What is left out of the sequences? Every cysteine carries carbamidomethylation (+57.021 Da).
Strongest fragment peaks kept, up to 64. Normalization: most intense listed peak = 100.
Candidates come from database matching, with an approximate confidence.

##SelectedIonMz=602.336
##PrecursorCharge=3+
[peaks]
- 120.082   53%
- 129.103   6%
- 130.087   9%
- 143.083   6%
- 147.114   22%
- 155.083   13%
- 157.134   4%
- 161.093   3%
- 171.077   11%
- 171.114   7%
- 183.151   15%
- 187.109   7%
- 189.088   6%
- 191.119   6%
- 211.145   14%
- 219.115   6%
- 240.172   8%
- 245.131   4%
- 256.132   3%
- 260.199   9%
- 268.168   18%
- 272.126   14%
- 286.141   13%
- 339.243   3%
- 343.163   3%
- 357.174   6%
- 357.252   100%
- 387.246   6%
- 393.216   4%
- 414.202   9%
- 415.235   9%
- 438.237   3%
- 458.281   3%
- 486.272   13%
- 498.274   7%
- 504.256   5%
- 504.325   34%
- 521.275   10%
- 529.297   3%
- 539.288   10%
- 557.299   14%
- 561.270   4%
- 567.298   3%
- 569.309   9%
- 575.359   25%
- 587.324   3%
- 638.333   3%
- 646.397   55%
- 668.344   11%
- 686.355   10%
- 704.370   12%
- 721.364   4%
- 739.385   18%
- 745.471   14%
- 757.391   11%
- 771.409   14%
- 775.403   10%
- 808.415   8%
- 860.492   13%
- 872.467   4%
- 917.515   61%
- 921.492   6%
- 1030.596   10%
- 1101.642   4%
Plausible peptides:
- TSTPGIFAIGDVAAFPLK | 99%
Monoisotopic mass: 1803.9771 Da | Intensity explained: 80% | Bond coverage: 13 of 17 | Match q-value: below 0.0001 | Neutral mass: 1803.986 Da | Order not fixed by the main ion series: T1-S2, T3-I6
Peak assignments: imm. F at 120.082; y1-H2O at 129.103; y1-NH3 at 130.087; internal AA at 143.083; y1 at 147.114; internal PG at 155.083; a2 at 161.093; b2-H2O at 171.077; internal GI at 171.114; internal PL-CO at 183.151; b2 at 189.088; internal FA-CO at 191.119; internal PL at 211.145; internal FA at 219.115; internal FP at 245.131; internal TPG at 256.132; y2 at 260.199; internal PGI at 268.168; b3-H2O at 272.126; internal STP at 286.141; y3-H2O at 339.243; internal STPG at 343.163; y3 at 357.252; internal PGIF at 415.235; internal PGIFA at 486.272; y4 at 504.325; b6-H2O at 539.288; b6 at 557.299; y5 at 575.359; y6 at 646.397; b7-H2O at 686.355; b7 at 704.370; y7 at 745.471; b8-H2O at 757.391; b8 at 775.403; y8 at 860.492; y9 at 917.515; y10 at 1030.596; y11 at 1101.642

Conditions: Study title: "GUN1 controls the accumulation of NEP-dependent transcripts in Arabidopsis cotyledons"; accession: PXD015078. The sample under study is from Arabidopsis thaliana. Sample conditions: strain: Col-0; genotype: wild type; material: seedlings (cotyledons); treatment: lincomycin; time: 6 days after sowing; extract: soluble protein fraction. The digestion used trypsin. Acquisition instrument: Q Exactive.